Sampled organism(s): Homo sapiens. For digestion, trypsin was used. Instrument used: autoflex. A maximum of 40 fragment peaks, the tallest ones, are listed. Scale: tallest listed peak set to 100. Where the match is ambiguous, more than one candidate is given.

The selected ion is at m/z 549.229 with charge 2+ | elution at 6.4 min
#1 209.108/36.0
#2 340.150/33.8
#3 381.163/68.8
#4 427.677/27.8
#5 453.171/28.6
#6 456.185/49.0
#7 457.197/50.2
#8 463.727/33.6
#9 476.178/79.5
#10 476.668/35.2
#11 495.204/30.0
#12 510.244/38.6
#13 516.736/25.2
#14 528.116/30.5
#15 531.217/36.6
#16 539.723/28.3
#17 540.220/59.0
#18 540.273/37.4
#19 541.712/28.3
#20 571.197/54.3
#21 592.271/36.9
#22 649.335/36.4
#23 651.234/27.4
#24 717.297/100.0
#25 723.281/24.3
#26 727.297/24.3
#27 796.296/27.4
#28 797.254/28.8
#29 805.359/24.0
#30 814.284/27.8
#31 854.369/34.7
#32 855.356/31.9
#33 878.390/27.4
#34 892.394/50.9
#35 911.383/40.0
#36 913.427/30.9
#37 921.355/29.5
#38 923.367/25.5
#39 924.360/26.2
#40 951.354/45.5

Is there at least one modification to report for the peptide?
Yes, specifically carbamidomethylation on C6.

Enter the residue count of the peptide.
The peptide is 9 residues long.

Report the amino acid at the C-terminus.
K = lysine.

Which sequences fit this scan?
WGHSEC[+57.0215]GHK - confident, 99%

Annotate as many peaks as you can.
y6 (717.297), b8++ (476.178), b3 (381.163), parent-H2O++ (540.220), y8++ (456.185), b8 (951.354), y8 (911.383), y7 (854.369), y7++ (427.677), b7 (814.284), b7-H2O (796.296)

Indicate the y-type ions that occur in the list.
y6, y7 and y8.

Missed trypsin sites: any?
The peptide contains none.